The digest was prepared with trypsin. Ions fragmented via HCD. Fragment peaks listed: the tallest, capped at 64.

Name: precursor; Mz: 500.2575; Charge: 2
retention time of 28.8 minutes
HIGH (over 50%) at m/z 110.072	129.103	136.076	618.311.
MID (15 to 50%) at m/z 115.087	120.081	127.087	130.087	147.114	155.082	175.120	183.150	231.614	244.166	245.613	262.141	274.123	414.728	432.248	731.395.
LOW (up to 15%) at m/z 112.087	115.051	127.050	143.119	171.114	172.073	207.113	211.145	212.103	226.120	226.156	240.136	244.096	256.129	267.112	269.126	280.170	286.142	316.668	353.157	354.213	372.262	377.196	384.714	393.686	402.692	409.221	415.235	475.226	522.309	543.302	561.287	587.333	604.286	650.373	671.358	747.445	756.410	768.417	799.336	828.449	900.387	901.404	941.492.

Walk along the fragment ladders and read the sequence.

The 2+ precursor ion, m/z 500.2575, has neutral mass 998.500 Da.

The y series goes from the C-terminus, and its starting value is water plus a proton (19.018):
y1 147.114: +128.096 = K
y2 262.141: +115.027 = D
y4 432.248: +170.107 = a gap (could be A + V, or G + L/I, in either order)
y5 561.287: +129.039 = E
y6 618.311: +57.024 = G
y7 731.395: +113.084 = L/I
y8 828.449: +97.054 = P
Gap from the last y ion to MH+: 171.06 = a gap (could be G + N, in either order)

We read the b series from the N-terminus, starting from a proton (1.007):
b(n) 115.051: +114.044 = perhaps N, or G + G
b(n) 172.073: +57.022 = G
b(n) 269.126: +97.053 = P

Partial sequence: [gap 114.044]GPLGE[gap 170.107]DK. Each L may be isoleucine.

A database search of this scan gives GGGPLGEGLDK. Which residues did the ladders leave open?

The gap of 114.044 is GG, calculated 114.043.
The gap of 170.107 is GL, calculated 170.106.
The peptide's calculated mass is 998.503 Da.

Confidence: 99%
Explained peaks:
147.114,y1 +K
262.141,y2 +D
432.248,y4 +GL
561.287,y5 +E
618.311,y6 +G
731.395,y7 +L
828.449,y8 +P
414.728,y8++
115.051,b2 +GG
172.073,b3 +G
269.126,b4 +P
129.103,y1-H2O
130.087,y1-NH3
212.103,internal GGP
244.096,internal GEG
286.142,internal GLD